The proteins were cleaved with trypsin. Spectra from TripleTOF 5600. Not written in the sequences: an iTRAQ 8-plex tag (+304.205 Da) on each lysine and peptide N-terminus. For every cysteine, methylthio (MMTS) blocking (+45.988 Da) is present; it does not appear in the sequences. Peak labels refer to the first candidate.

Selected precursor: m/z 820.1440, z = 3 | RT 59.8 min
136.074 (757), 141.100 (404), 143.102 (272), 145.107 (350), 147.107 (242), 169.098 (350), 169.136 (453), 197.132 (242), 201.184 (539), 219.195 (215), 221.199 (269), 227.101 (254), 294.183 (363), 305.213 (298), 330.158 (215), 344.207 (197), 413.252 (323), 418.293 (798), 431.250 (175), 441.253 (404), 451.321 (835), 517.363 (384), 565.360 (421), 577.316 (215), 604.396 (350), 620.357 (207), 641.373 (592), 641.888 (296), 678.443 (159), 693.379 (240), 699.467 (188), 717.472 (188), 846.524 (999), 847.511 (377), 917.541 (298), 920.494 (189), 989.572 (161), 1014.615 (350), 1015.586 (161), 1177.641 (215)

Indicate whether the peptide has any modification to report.
No, none to report.

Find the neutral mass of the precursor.
2457.410 Da, found by subtracting 1.00728 from the m/z and multiplying the difference by 3.

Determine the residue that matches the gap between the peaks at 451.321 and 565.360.
Spacing 114.039 -> asparagine (N), residue mass 114.043.

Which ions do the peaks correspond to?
{"451.321": "y1", "565.360": "y2", "678.443": "y3", "641.373": "y8^2+", "418.293": "b1", "517.363": "b2", "604.396": "b3", "717.472": "b4", "846.524": "b5", "1014.615": "b7", "699.467": "b4-18", "141.100": "int PA-28", "169.098": "int PA", "227.101": "int EP", "294.183": "int PPV", "136.074": "immonium Y", "305.213": "whole tag"}

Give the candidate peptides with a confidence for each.
1) IVSLEPAYPPVFYLNK: 0.99

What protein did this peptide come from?
Desmoglein-2 (DSG2, Q14126), residues 200 to 215.